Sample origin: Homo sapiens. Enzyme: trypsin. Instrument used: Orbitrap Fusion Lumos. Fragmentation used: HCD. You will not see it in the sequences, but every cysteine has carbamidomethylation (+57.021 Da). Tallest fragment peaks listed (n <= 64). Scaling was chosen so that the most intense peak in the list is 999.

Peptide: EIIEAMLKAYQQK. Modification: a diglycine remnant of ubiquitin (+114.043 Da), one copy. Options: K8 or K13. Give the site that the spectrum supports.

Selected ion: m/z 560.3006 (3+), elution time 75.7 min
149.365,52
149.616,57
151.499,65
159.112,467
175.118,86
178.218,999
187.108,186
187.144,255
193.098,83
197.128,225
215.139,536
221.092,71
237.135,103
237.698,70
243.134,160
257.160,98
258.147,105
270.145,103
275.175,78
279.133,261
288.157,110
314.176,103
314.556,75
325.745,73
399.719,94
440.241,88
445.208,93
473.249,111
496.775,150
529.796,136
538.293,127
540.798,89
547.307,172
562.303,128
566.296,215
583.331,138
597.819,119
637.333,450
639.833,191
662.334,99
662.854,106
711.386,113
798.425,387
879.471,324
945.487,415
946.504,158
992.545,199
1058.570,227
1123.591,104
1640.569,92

There is a fit between y2 at 275.175 and y4 at 566.296 and K8, and none between y2 at 275.175 and y4 at 566.296 and K13. The modification sits at K8, so the peptide is EIIEAMLK(gg)AYQQK.

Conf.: confident, 99%
Identified fragments: a2 (215.139) | b2 (243.134) | y2-H2O (257.160) | y2-NH3 (258.147) | y2 (275.175) | y6^2 (440.241) | y7^2 (496.775) | b5-H2O (538.293) | y8^2 (562.303) | y4 (566.296) | y9^2 (597.819) | y5 (637.333) | y10^2 (662.334) | y6 (879.471) | y7 (992.545) | y8 (1123.591)
Further peaks fit a co-eluting peptide: SVTLGYLFSQGHLTR (3+), giving y1 (175.118) | b2 (187.108) | b3 (288.157) | y5 (583.331) | y6 (711.386) | y7 (798.425) | y8 (945.487) | y9 (1058.570)